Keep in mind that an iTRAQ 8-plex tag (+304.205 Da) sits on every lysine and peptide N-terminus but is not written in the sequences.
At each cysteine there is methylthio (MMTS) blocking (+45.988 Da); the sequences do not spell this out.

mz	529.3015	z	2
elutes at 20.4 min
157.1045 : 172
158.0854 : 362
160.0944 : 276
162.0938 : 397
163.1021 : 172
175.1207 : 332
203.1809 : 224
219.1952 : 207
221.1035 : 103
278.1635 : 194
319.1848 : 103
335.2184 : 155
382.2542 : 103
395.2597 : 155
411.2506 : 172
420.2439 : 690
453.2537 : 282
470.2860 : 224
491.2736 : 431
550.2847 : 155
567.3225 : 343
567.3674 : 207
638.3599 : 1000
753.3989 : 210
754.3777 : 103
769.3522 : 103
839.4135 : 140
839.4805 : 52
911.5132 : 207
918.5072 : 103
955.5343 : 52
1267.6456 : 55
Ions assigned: y1 +R = 175.1207, y5 = 567.3225, y6 +A = 638.3599, b1 +D = 420.2439, b2 +A = 491.2736, y4-NH3 = 453.2537
Candidates, best first:
1. DAPPPTR [80%]

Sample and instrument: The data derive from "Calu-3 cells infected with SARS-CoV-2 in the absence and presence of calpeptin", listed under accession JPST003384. Sample source (organism): Homo sapiens. Sample details: strain: Calu-3; material: cells. Digestion of the proteins employed trypsin. Spectra from TripleTOF 5600.